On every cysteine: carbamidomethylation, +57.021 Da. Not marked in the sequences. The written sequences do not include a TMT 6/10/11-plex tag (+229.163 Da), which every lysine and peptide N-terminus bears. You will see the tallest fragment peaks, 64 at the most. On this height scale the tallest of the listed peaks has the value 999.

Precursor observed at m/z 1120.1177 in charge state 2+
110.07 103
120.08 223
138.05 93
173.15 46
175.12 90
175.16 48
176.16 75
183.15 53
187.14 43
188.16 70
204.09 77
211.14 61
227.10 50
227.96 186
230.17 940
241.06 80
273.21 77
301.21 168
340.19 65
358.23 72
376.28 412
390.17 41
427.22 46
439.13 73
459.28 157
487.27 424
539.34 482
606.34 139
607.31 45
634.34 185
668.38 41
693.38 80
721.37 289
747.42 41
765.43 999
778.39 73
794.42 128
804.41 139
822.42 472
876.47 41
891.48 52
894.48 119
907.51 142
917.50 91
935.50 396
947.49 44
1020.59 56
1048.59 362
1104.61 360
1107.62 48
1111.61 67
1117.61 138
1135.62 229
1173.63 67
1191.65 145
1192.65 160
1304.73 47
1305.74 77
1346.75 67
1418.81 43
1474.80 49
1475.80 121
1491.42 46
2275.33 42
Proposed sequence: AGEFSTLLSPLEPEYK, very strong
Modified residues: only the fixed ones
Chemical formula: C98[13C]8H165N19[15N]2O31
Calculated mass: 2238.2189 Da
Error: +0.8 ppm
Intensity explained: 84%
Bond coverage: 14 of 15
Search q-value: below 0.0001
Order not shown by the fragments: P10-L11
Fragment assignments:
imm(F): 120.08
internal PL-CO: 183.15
internal PL: 211.14
internal EP: 227.10
intact tag: 230.17
a1: 273.21
b1: 301.21
internal PLE: 340.19
b2: 358.23
y1: 376.28
internal PEY: 390.17
internal SPLE: 427.22
a3: 459.28
b3: 487.27
y2: 539.34
a4: 606.34
b4: 634.34
y3: 668.38
a5: 693.38
b5: 721.37
y4-H2O: 747.42
y4: 765.43
a6: 794.42
b6-H2O: 804.41
b6: 822.42
y5-H2O: 876.47
y5: 894.48
a7: 907.51
b7-H2O: 917.50
b7: 935.50
a8: 1020.59
b8: 1048.59
y7: 1104.61
a9: 1107.62
parent-NH3++: 1111.61
b9-H2O: 1117.61
b9: 1135.62
y8-H2O: 1173.63
y8: 1191.65
y8 M+1: 1192.65
y9: 1304.73
b12: 1474.80

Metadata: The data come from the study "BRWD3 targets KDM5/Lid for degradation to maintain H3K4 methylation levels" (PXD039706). The sample comes from Drosophila melanogaster. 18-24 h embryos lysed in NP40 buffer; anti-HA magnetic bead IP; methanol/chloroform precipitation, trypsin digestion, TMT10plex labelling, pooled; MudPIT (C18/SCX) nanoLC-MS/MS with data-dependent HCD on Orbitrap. Conditions of this sample: material: embryos; time: 18-24 h after egg laying; extract: anti-HA immunoprecipitation; mixed conditions: BRWD3-HA IP and Oregon-R control IP, 3 replicates each. Enzyme used for proteolysis: trypsin. Setup: Orbitrap Fusion, HCD.